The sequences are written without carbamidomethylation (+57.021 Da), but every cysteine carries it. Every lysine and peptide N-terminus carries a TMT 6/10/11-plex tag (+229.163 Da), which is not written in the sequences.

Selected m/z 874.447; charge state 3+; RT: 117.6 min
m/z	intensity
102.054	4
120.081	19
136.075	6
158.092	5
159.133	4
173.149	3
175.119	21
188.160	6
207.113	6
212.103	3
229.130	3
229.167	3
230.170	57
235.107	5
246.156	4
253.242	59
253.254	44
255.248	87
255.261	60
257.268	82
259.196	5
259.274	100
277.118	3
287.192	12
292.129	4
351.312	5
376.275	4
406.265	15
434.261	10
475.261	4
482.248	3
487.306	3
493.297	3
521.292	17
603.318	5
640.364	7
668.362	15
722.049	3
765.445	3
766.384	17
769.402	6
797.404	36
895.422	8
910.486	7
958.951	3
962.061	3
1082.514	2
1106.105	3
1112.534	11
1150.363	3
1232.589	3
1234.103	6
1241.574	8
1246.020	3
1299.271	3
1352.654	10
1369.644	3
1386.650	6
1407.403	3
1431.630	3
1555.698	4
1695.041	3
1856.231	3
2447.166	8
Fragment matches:
* 175.12 = y1 +R
* 246.16 = y2 +A
* 475.26 = y4 +QT
* 603.32 = y5 +Q
* 766.38 = y6 +Y
* 895.42 = y7 +E
* 287.19 = b1 +G
* 434.26 = b2 +F
* 521.29 = b3 +S
* 668.36 = b4 +F
* 797.40 = b5 +E
* 910.49 = b6 +L
* 1112.53 = b8 +SD
* 1241.57 = b9 +E
* 1369.64 = b10 +Q
* 158.09 = y1-NH3
* 229.13 = y2-NH3
* 259.20 = a1
* 406.27 = a2
* 493.30 = a3
* 640.36 = a4
* 769.40 = a5
* 102.05 = imm. E
* 120.08 = imm. F
* 136.08 = imm. Y
* 230.17 = whole tag
First choice: GFSFELSDEQKEYQQTAR
Conf.: high, 99%
Matched intensity: 36% | Backbone bonds with an ion: 15 of 17 | Protein: Medium-chain specific acyl-CoA dehydrogenase, mitochondrial (MGAL_10B094572, A0A8B6GGQ7) | Protein positions: 44-61 | Species: Mytilus galloprovincialis

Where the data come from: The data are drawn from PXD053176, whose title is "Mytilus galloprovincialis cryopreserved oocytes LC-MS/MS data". Sample species: Mytilus galloprovincialis. The sample: material: oocytes; multiplexed conditions: seawater control, DMSO 1.5 M, ethylene glycol 1.5 M, each cryoprotectant with flash freezing or monitored slow freezing; fraction: 4. Digestion enzyme: trypsin. The data come from LTQ Orbitrap Elite.